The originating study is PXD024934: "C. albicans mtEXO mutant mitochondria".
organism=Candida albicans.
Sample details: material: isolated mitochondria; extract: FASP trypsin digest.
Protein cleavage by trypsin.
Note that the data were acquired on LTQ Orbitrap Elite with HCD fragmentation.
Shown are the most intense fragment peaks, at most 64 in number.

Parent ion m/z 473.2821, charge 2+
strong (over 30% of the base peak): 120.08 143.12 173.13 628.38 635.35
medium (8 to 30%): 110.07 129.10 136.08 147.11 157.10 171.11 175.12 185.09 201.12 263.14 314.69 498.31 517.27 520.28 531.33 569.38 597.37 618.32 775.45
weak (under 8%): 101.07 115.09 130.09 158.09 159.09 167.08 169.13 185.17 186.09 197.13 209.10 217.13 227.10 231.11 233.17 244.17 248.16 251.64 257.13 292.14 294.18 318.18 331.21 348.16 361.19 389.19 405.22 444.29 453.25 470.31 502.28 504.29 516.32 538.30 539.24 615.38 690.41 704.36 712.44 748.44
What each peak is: -
Candidate peptides: unassigned
Measured neutral mass: 944.550 Da